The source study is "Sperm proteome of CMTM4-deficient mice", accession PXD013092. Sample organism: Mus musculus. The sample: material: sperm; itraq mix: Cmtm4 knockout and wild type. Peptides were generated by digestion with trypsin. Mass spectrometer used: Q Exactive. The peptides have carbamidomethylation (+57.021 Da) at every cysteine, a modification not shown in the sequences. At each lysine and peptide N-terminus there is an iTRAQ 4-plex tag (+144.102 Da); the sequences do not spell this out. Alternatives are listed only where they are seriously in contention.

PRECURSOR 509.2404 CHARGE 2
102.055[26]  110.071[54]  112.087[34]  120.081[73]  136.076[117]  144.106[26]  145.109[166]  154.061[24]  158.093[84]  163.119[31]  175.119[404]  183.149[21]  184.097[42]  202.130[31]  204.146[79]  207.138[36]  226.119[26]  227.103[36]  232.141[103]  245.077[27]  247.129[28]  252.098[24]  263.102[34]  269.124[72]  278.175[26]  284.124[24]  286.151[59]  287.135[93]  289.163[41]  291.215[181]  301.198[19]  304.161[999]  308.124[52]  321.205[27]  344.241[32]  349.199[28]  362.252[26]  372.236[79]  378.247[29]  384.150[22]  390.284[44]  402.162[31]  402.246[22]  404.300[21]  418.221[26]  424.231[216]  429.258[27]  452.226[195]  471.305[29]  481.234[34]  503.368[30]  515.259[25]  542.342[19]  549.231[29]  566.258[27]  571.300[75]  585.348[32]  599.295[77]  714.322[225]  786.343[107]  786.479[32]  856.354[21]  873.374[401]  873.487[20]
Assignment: SGYFDER - almost certain
Chemical formula: C42[13C]3H64N11[15N]O15 | Precursor mass error: -2.2 ppm | Share of listed intensity explained: 65% | Bond coverage: 6 of 6 | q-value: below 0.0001 | Protein: Creatine kinase U-type, mitochondrial (Ckmt1, P30275) | Protein positions: 152-158 | Taxon: Mus musculus | Residues whose order the peaks leave open: none
Fragment annotation: 175.119 [y1], 304.161 [y2], 566.258 [y4], 786.343 [y6], 232.141 [b1], 289.163 [b2], 452.226 [b3], 599.295 [b4], 714.322 [b5], 158.093 [y1-NH3], 286.151 [y2-H2O], 287.135 [y2-NH3], 402.162 [y3-NH3], 549.231 [y4-NH3], 204.146 [a1], 424.231 [a3], 571.300 [a4], 245.077 [DE internal], 263.102 [FD internal], 102.055 [Imm-E], 112.087 [Imm-R-NH3], 120.081 [Imm-F], 136.076 [Imm-Y], 145.109 [whole tag]